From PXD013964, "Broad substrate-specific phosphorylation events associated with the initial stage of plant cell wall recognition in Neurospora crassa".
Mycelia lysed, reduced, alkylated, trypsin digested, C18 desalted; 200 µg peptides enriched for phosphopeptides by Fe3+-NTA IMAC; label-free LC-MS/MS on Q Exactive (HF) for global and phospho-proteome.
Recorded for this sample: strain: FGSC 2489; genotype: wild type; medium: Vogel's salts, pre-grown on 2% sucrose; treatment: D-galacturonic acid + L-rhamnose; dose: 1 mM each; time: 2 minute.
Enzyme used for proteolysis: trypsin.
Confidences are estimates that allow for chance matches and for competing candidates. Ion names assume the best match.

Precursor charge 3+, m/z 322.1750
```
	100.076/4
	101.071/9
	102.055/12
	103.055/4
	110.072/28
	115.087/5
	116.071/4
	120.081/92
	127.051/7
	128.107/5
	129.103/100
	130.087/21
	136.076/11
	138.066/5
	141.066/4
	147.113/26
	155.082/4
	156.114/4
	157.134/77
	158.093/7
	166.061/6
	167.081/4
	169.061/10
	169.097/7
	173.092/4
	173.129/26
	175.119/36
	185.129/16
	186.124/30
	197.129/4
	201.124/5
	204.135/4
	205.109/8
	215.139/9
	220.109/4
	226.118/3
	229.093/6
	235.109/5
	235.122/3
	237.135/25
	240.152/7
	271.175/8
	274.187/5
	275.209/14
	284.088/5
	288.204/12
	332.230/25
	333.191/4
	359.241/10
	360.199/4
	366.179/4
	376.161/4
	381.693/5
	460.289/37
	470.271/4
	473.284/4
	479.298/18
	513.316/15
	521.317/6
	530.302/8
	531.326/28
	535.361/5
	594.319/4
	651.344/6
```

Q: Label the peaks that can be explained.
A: Imm-E = 102.055, Imm-F = 120.081, y1-H2O = 129.103, y1-NH3 = 130.087, y1 = 147.113, a2 = 157.134, b2 = 185.129, y4^2 = 240.152, y2 = 275.209, y3 = 332.230, internal-FGK = 333.191, y7-H2O^2 = 381.693, y4 = 479.298, y5 = 594.319, y6 = 651.344

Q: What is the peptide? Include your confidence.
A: ALEGDFGKK
Confidence: 99%

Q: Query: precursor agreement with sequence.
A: theoretical_mz=322.1748; error=+0.6 ppm.

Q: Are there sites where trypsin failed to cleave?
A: 1 missed: after K8.

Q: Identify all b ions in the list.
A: b2.

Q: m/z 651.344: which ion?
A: The ion y6 accounts for m/z 651.344: the last 6 residues (GDFGKK), charge 1+.